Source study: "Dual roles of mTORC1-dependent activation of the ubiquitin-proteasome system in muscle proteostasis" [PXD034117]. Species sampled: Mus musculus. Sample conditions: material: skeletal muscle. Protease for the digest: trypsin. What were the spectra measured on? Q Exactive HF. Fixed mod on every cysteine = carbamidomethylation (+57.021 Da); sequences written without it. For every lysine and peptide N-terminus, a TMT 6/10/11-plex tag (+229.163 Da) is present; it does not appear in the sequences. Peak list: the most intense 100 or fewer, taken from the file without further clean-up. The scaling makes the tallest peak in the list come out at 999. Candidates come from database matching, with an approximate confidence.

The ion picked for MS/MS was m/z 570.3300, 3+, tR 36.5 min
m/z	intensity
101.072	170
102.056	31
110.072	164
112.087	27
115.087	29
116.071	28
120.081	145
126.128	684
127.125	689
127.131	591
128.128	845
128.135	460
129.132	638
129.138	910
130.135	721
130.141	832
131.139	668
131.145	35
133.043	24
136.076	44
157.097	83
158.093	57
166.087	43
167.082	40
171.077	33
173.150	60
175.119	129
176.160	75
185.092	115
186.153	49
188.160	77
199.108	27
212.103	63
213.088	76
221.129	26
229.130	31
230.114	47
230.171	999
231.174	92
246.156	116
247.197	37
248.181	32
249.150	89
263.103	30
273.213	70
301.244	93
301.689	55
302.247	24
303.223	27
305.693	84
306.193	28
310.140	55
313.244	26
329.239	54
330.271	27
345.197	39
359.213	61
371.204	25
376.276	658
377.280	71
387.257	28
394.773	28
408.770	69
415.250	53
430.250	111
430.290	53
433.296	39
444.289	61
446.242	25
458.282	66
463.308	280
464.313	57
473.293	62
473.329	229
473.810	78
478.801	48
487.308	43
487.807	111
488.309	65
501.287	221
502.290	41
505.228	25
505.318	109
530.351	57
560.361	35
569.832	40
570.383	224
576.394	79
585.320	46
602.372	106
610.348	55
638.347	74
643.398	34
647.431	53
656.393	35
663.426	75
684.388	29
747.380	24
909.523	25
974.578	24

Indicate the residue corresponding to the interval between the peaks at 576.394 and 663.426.
With a residue mass of 87.032, serine (S) matches the gap of 87.032.

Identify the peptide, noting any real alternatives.
EAAHPPDVSISK (0.99)

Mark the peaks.
  230.171 intact tag
  129.138 tag reporter
  128.128 tag reporter
  130.141 tag reporter
  130.135 tag reporter
  127.125 tag reporter
  126.128 tag reporter
  131.139 tag reporter
  376.276 y1
  129.132 tag reporter
  127.131 tag reporter
  128.135 tag reporter
  463.308 y2
  501.287 b3
  110.072 Imm-H
  430.250 b2
  231.174 intact tag iso1
  576.394 y3
  663.426 y4
  638.347 b4
  377.280 y1 iso1
  473.293 a3
  359.213 b1
  464.313 y2 iso1
  310.140 internal-PPD
  610.348 a4
  502.290 b3 iso1
  131.145 tag reporter
  102.056 Imm-E
  974.578 y7

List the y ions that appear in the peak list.
y1, y2, y3, y4 and y7.

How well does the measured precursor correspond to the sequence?
theoretical_mz=570.3260; error=+7.0 ppm.